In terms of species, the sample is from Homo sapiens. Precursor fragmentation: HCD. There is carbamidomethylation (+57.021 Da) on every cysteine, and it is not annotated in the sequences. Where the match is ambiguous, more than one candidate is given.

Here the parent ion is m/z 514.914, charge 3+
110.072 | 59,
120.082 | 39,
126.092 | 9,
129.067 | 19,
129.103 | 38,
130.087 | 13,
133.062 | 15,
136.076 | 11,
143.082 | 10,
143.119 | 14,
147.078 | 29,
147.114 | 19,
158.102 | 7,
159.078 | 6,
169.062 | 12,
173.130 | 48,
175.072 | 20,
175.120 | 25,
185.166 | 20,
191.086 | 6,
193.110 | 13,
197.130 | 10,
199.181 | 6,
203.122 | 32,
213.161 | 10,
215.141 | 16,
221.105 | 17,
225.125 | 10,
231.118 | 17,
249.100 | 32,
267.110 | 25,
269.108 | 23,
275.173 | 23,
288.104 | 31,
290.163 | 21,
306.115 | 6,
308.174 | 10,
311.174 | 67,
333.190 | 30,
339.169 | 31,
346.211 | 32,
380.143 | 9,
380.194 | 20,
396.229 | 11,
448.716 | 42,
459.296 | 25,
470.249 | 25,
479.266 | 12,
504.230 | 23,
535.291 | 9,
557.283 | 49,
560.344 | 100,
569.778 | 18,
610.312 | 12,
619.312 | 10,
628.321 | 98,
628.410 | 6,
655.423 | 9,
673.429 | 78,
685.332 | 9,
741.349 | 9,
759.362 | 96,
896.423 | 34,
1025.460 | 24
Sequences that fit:
  SSMVIEHMASHGTR 99%
Share of listed intensity explained: 42% | Cleavages seen: 11 of 13 | Protein match: Thioredoxin reductase 2, mitochondrial (TXNRD2, Q9NNW7) | Position in protein: 261-274 | Taxon: Homo sapiens | Precursor neutral mass: 1541.720 Da
Fragment ions: 175.120 y1+, 333.190 y3+, 470.249 y4+, 557.283 y5+, 628.321 y6+, 759.362 y7+, 896.423 y8+, 448.716 y8++, 1025.460 y9+, 569.778 y10++, 619.312 y11++, 175.072 b2+, 306.115 b3+, 610.312 y6-H2O+, 741.349 y7-H2O+, 504.230 y9-H2O++, 288.104 b3-H2O+, 147.078 a2+, 380.194 int(IEH), 479.266 int(VIEH), 110.072 Imm-H